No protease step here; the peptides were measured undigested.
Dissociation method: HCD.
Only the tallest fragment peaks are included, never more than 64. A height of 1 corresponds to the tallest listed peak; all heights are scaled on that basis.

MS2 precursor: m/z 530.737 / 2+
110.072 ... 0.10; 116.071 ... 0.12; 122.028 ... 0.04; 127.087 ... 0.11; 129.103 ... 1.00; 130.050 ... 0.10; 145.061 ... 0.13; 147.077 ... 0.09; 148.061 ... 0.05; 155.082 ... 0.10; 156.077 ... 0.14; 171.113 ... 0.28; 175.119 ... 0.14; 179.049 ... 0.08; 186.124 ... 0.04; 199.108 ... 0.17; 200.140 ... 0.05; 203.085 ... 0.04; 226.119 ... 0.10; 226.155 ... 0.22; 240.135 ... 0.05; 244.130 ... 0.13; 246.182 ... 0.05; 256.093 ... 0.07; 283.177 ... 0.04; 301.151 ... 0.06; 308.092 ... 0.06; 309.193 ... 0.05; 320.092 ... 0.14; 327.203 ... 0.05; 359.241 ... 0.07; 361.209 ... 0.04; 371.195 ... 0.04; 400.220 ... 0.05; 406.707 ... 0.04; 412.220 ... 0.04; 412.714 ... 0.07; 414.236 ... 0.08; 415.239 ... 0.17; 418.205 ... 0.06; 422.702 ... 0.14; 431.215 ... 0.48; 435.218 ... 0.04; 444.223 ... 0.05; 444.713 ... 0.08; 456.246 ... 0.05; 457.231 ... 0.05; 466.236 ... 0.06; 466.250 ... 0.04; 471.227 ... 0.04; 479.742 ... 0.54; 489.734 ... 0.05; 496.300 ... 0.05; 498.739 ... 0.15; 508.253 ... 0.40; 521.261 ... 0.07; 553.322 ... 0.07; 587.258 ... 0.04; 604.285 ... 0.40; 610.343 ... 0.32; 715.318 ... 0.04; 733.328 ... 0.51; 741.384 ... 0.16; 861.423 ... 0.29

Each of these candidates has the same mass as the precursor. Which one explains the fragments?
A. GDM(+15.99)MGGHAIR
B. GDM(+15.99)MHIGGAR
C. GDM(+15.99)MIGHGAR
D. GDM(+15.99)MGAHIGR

Result: A, GDM(+15.99)MGGHAIR.

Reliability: 99%
Annotation: 610.343 y6; 741.384 y7; 498.739 p-CH4SO^2; 175.119 y1; 320.092 b3; 145.061 a2; 110.072 immonium H; 444.713 y8^2; 553.322 y5; 359.241 y3; 412.714 y8-CH4SO^2; 256.093 b3-CH4SO; 496.300 y4; 371.195 y7^2